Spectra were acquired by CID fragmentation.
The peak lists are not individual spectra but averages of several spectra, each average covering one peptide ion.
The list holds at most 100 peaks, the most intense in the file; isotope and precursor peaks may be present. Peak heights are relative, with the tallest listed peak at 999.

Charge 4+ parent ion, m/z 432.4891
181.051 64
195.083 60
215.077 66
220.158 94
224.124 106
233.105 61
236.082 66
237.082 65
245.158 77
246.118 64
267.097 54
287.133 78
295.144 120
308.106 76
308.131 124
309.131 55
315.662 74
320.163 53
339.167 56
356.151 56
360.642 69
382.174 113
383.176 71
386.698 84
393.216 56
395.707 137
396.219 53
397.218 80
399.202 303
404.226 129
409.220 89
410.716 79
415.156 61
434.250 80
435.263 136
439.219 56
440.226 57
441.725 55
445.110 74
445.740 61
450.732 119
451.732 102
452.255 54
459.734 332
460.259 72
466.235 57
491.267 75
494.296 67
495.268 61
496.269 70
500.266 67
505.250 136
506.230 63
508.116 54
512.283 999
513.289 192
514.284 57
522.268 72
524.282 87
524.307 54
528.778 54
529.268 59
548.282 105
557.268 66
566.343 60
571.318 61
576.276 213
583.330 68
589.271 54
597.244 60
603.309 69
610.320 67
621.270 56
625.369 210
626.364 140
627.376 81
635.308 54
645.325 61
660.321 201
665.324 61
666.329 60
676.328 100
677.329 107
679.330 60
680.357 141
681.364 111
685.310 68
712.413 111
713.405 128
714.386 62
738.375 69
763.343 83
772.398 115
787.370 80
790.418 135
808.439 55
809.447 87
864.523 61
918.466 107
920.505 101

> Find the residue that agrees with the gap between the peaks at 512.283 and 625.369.
A residue mass of 113.084, that of leucine or isoleucine (L/I), matches the observed gap of 113.086.

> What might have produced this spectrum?
1. THSLHTLQPSILSHR: firm, 99%

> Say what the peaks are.
y2-17 (295.144), b3-18 (308.131), b3-18+i (309.131), b6(2+) (339.167), y3-17 (382.174), b7-18(2+) (386.698), b7(2+) (395.707), y7-18(2+) (396.219), y3 (399.202), b4 (439.219), b8-18(2+) (450.732), b8(2+) (459.734), y8-18(2+) (460.259), y4-17 (495.268), y4 (512.283), y4+i (513.289), y4+2i (514.284), a5 (548.282), b5 (576.276), y5 (625.369), y5+i (626.364), y5+2i (627.376), b6 (677.329), b7-18 (772.398), b7 (790.418), y7 (809.447), b8 (918.466)

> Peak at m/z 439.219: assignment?
At m/z 439.219: b4, corresponding to the first 4 residues (THSL), charge 1+.

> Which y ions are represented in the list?
y3, y4, y5 and y7.

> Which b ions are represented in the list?
b4, b5, b6, b7 and b8.